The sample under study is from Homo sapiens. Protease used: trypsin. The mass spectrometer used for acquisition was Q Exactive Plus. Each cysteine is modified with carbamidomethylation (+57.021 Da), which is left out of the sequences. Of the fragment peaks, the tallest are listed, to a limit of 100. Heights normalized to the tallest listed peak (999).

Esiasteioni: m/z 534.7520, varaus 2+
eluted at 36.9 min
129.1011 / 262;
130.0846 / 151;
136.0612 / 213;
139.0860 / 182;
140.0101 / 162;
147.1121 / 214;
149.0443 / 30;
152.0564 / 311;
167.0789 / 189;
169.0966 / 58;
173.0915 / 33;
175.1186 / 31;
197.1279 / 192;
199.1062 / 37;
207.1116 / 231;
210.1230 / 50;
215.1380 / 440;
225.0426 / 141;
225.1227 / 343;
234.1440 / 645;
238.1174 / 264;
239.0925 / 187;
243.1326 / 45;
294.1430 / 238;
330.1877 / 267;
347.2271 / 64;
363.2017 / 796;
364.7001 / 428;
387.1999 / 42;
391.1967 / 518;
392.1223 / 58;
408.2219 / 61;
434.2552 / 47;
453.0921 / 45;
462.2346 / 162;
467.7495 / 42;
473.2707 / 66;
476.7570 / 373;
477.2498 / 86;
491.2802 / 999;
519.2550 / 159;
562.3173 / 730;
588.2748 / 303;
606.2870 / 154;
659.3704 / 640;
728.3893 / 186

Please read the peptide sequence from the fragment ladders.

Charge 2+ and m/z 534.7520 put the neutral mass of the precursor at 1067.489 Da.

y series, C-terminal residue first, counted from water plus a proton (19.018):
y1 147.1121: +128.0943 = K
y2 234.1440: +87.0319 = S
y3 347.2271: +113.0831 = L/I
y4 434.2552: +87.0281 = S
y5 491.2802: +57.0250 = G
y6 562.3173: +71.0371 = A
y7 659.3704: +97.0531 = P
From the last y ion up to MH+: 409.13 = an unassigned stretch

The steps fix (409.13 Da)PAGSLSK, where a mass stands for residues that they leave open. Each L may be isoleucine.

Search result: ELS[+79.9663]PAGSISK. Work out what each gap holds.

409.13 = ELS[+79.9663] (calculated 409.125)
Total: 1067.490 Da calculated, 1067.489 Da from the precursor.

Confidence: confident
Assigned peaks: 147.1121 [y1], 234.1440 [y2], 347.2271 [y3], 434.2552 [y4], 491.2802 [y5], 562.3173 [y6], 659.3704 [y7], 330.1877 [y7^2], 243.1326 [b2], 129.1011 [y1-H2O], 130.0846 [y1-NH3], 473.2707 [y5-H2O], 728.3893 [y8-H3PO4], 364.7001 [y8-H3PO4^2], 225.1227 [b2-H2O], 392.1223 [b3-H2O], 215.1380 [a2], 169.0966 [PA internal]